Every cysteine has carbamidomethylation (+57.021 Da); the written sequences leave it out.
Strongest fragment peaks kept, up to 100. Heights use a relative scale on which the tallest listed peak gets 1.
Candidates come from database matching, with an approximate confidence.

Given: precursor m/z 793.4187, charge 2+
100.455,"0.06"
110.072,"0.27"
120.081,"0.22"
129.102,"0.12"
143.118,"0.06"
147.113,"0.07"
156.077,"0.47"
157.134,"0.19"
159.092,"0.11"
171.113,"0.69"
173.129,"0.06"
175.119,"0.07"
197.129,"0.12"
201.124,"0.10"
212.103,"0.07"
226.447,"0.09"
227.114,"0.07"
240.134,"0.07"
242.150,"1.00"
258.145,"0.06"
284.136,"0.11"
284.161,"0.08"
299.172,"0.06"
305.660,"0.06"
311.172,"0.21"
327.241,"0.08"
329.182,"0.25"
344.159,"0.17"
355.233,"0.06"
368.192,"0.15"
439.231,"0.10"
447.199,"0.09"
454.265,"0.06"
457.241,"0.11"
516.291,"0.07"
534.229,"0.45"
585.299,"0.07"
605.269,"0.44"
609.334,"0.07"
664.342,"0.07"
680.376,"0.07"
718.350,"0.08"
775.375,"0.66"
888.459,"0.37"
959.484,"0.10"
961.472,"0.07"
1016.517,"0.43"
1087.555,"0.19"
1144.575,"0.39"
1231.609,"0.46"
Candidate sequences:
#1 LGALSGAGALGLASYGAH (99%)
Calculated monoisotopic mass: 1584.8260 Da; Matched intensity: 74%; Bond coverage: 15 of 17; Residues the ladder does not order: L1-G2, G8-A9
Fragment matches:
156.08: y1
227.11: y2
284.14: y3
447.20: y4
534.23: y5
605.27: y6
718.35: y7
775.38: y8
888.46: y9
1016.52: y11
1087.56: y12
1144.58: y13
1231.61: y14
171.11: b2
242.15: b3
355.23: b4
609.33: b8-H2O
680.38: b9-H2O
143.12: a2
327.24: a4
173.13: LS-CO internal
201.12: LS internal
240.13: LSG-H2O internal
258.15: LSG internal
299.17: GALG internal
329.18: GALS internal
110.07: imm H

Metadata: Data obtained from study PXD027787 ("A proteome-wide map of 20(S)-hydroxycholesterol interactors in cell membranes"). Species: Mus musculus. Experimental condition: strain: NIH3T3; material: cell lysate; extract: biotinylated 20(S)-hydroxycholesterol probe pulldown. Protease: trypsin. MS2 fragmentation method: HCD.